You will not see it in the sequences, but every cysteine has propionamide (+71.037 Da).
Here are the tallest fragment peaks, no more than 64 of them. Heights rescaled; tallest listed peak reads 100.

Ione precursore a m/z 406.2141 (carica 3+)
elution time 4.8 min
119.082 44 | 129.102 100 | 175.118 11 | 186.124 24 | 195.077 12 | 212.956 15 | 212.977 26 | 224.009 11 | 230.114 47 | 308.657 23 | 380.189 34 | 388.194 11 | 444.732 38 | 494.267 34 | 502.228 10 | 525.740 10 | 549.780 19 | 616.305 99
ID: TQVSGKP(ox)AQER
Est. probability: 0.35
Close rivals: nothing close
Assignments: 616.305 = y5; 230.114 = b2; 444.732 = y8++; 494.267 = y9++; 186.124 = GK internal; 308.657 = y5++; 549.780 = y10-NH3++; 175.118 = y1

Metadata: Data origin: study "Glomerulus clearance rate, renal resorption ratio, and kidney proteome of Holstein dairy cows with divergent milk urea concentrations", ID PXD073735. Origin (species): Bos taurus. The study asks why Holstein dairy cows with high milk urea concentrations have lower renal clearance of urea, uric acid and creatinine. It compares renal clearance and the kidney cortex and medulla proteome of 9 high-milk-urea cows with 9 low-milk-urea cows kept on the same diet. Recorded for this sample: strain: German Holstein; material: kidney cortex and medulla; medium: total mixed ration, 15% crude protein. The digesting enzyme was trypsin. The data come from Q Exactive HF.